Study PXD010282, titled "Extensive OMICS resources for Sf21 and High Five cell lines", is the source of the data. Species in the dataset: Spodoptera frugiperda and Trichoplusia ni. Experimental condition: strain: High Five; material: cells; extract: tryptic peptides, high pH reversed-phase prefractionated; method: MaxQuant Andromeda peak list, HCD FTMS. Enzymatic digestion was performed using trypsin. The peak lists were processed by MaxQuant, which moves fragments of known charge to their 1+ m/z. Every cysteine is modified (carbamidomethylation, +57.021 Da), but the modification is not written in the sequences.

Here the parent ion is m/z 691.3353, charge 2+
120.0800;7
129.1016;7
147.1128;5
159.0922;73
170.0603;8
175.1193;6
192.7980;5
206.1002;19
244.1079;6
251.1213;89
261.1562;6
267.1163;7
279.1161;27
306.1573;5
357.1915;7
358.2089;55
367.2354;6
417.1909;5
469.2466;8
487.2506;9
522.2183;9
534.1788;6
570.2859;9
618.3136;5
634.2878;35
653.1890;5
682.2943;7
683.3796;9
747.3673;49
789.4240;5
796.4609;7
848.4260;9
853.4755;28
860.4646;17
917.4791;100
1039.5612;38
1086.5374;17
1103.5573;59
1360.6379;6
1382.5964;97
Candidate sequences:
- MFWGLIM(+15.99)EPNK [firm]
Elemental formula: C64H96N14O16S2; Precursor mass error: -0.7 ppm; Share of listed intensity explained: 76%; Backbone bonds with an ion: 9 of 10; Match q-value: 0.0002
Fragment annotation: 917.4791 = y8 | 251.1213 = a2 | 159.0922 = W immonium | 1103.5573 = y9 | 358.2089 = y3 | 747.3673 = y6 | 1039.5612 = y9-CH4SO | 634.2878 = y5 | 853.4755 = y8-CH4SO | 279.1161 = b2 | 860.4646 = y7 | 1086.5374 = y9-NH3 | 522.2183 = b4 | 487.2506 = y4 | 570.2859 = y5-CH4SO | 469.2466 = y4-H2O | 796.4609 = y7-CH4SO | 129.1016 = y1-H2O | 120.0800 = F immonium | 357.1915 = internal WGL | 244.1079 = internal WG | 261.1562 = y2 | 147.1128 = y1